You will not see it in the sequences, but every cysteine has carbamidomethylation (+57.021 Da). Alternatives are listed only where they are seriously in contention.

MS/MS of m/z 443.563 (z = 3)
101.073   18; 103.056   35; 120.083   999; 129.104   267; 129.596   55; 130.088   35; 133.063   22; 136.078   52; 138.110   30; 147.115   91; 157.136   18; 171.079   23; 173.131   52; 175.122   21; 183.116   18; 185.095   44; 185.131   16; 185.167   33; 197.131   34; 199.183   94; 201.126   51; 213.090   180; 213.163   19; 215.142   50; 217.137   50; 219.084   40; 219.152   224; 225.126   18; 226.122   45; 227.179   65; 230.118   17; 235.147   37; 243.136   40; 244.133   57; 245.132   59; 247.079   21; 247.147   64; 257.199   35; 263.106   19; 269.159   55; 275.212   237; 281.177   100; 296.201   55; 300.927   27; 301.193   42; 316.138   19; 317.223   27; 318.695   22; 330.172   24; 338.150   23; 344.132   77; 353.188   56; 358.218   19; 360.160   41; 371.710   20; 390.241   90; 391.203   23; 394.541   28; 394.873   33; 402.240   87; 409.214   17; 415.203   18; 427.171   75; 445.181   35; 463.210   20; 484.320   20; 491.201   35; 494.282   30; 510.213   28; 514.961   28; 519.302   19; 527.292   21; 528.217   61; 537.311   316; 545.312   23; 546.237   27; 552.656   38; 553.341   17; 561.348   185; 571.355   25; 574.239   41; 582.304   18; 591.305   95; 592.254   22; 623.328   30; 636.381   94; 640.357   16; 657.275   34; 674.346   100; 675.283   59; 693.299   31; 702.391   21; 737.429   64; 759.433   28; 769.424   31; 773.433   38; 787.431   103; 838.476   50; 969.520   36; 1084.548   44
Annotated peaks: 147.12 = y1 +K; 275.21 = y2 +K; 138.11 = y2^2+; 390.24 = y3 +D; 537.31 = y4 +F; 269.16 = y4^2+; 636.38 = y5 +V; 318.70 = y5^2+; 737.43 = y6 +T; 838.48 = y7 +T; 969.52 = y8 +M; 1084.55 = y9 +D; 591.31 = y10^2+ +P; 394.54 = y10^3+; 245.13 = b2 +FP; 360.16 = b3 +D; 491.20 = b4 +M; 592.25 = b5 +T; 693.30 = b6 +T; 129.10 = y1-H2O; 130.09 = y1-NH3; 257.20 = y2-H2O; 129.60 = y2-NH3^2+; 519.30 = y4-H2O; 582.30 = y10-H2O^2+; 574.24 = b5-H2O; 217.14 = a2; 463.21 = a4; 173.13 = TV-CO internal; 183.12 = TV-H2O internal; 185.10 = PD-CO internal; 201.13 = TV internal; 213.09 = PD internal; 219.08 = DM-CO internal; 219.15 = VF-CO internal; 244.13 = DK internal; 247.08 = DM internal; 247.15 = VF internal; 263.11 = FD internal; 344.13 = PDM internal; 391.20 = FDK internal; 445.18 = PDMT internal; 120.08 = immonium F; 394.87 = y10^3+ M+1
Potential peptides:
* FPDMTTVFDKK - 0.99
Molecular formula: C61H93N13O18S; Monoisotopic mass: 1327.6482 Da; Neutral mass: 1327.667 Da

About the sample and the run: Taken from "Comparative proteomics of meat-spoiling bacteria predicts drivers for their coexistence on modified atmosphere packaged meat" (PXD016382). Sample details: material: bacterial cells; medium: meat simulation medium; time: exponential growth phase. Enzyme used for proteolysis: trypsin. The instrument in this experiment was Q Exactive HF-X; ions were fragmented by HCD.